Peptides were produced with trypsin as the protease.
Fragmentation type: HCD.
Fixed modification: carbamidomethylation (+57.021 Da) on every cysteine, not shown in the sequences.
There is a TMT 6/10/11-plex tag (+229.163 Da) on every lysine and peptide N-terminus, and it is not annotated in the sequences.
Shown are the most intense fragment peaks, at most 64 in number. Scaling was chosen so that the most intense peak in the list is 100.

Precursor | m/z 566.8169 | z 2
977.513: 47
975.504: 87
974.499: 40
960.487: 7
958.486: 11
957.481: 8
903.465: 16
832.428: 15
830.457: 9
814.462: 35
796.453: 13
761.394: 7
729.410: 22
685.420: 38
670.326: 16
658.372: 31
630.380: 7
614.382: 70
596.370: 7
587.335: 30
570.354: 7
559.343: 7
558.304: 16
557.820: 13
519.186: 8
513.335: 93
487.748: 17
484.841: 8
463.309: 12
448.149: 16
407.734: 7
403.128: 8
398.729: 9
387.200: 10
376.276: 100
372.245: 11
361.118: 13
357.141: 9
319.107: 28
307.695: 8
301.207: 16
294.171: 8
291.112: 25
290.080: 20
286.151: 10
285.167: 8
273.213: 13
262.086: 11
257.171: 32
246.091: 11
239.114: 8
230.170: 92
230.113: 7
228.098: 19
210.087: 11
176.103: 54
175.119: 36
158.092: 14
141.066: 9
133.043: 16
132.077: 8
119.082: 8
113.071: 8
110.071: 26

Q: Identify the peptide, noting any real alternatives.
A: AASQAATQR
How sure: secure

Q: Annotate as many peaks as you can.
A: 230.170 whole tag, 175.119 y1, 658.372 b5, 587.335 b4, 729.410 b6, 558.304 precursor-17^2, 301.207 b1, 832.428 y8, 158.092 y1-17, 273.213 a1, 372.245 b2, 286.151 y2-17, 387.200 y3-17, 830.457 b7, 285.167 y2-18, 559.343 a4, 761.394 y7, 630.380 a5